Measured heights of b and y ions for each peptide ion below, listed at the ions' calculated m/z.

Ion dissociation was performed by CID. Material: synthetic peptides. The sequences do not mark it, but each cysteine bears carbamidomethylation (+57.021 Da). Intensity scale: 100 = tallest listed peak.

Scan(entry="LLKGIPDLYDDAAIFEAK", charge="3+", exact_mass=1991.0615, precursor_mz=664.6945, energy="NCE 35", mz_values=[218.150,227.175,311.718,339.695,347.193,355.270,369.231,375.213,412.292,425.773,432.727,490.240,494.261,507.305,525.376,564.819,571.772,607.345,622.429,628.314,678.382,685.827,693.369,734.354,737.456,749.419,790.896,819.406,823.445,850.540,864.446,883.454,887.967,923.485,939.996,979.473,1013.603,1128.630,1142.536,1370.647,1385.731], intensity_values=[4,2,1,1,11,3,3,1,9,3,2,6,62,10,100,10,10,52,17,5,46,2,16,61,6,28,9,1,8,20,17,11,15,6,1,24,6,2,5,2,1], label=["y2","b2","b6^2+","y6^2+","y3","b3","b7^2+","y7^2+","b4","b8^2+","y8^2+","y9^2+","y4","b9^2+","b5","b10^2+","y10^2+","y5","b6","y11^2+","y6","y12^2+","b13^2+","y13^2+","b7","y7","y14^2+","y15^2+","b15^2+","b8","y8","y16^2+","b16^2+","b17^2+","y17^2+","y9","b9","b10","y10","y12","b13"])

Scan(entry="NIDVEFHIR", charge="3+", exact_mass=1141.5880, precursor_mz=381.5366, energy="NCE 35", mz_values=[228.134,286.669,343.161,351.190,400.724,458.238,514.780], intensity_values=[8,3,2,1,6,100,3], label=["b2","y4^2+","b3","y5^2+","y6^2+","y7^2+","y8^2+"])

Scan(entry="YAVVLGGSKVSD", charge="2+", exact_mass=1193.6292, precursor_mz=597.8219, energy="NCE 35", mz_values=[221.077,235.108,320.145,325.161,334.176,433.245,438.253,448.240,480.772,487.787,516.290,531.303,535.272,546.329,592.294,603.350,649.315,660.372,747.404,762.399,861.468,875.499,960.536,974.567,1061.599], intensity_values=[34,7,7,2,15,18,7,10,8,17,12,83,9,52,4,2,83,5,7,38,17,27,7,100,11], label=["y2","b2","y3","y7^2+","b3","b4","b9^2+","y4","y10^2+","b10^2+","y11^2+","b11^2+","y5","b5","y6","b6","y7","b7","b8","y8","y9","b9","y10","b10","b11"])

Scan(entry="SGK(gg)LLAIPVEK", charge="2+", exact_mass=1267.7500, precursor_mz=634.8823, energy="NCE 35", mz_values=[276.155,375.224,387.199,472.277,500.283,562.856,585.361,591.366,613.367,656.398,684.404,769.482,797.488,882.566,894.541,993.609,1122.652], intensity_values=[3,1,25,100,36,22,30,2,34,46,23,52,75,42,1,3,5], label=["y2","y3","b3","y4","b4","y9^2+","y5","y10^2+","b5","y6","b6","y7","b7","y8","b8","b9","b10"])

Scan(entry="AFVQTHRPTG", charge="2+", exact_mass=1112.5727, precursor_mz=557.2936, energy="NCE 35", mz_values=[177.087,219.113,274.140,284.154,318.181,334.677,398.707,420.727,430.241,446.240,448.241,469.254,519.778,521.775,547.287,567.300,668.347,684.346,796.406,840.448,895.474], intensity_values=[1,31,43,3,18,1,18,6,73,6,100,6,52,28,37,58,88,24,72,90,27], label=["y2","b2","y3","y5^2+","b3","y6^2+","y7^2+","b7^2+","y4","b4","y8^2+","b8^2+","b9^2+","y9^2+","b5","y5","y6","b6","y7","b7","y8"])

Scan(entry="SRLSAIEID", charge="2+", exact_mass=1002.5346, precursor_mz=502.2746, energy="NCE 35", mz_values=[244.140,247.129,314.692,357.224,376.171,379.214,435.756,444.257,458.759,489.255,515.294,560.293,628.378,647.325,757.420,760.409,870.504], intensity_values=[1,15,2,1,14,19,100,3,2,5,4,2,35,5,68,2,8], label=["b2","y2","b6^2+","b3","y3","b7^2+","b8^2+","b4","y8^2+","y4","b5","y5","b6","y6","b7","y7","b8"])

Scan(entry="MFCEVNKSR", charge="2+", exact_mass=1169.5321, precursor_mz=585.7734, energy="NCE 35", mz_values=[175.119,252.648,262.151,279.116,366.704,390.246,439.147,446.719,455.202,498.717,504.289,520.253,568.189,603.357,667.258,732.400,781.301,892.431,909.396,996.428,1039.499], intensity_values=[4,4,13,14,1,13,21,84,2,2,49,84,66,47,8,56,3,100,4,7,13], label=["y1","y4^2+","y2","b2","y6^2+","y3","b3","y7^2+","b7^2+","b8^2+","y4","y8^2+","b4","y5","b5","y6","b6","y7","b7","b8","y8"])

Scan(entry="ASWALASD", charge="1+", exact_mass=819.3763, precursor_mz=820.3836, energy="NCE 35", mz_values=[345.156,405.198,416.193,476.235,529.277,600.314,662.314,687.346,749.346], intensity_values=[3,5,12,6,43,100,10,61,3], label=["b3","y4","b4","y5","b5","b6","y6","b7","y7"])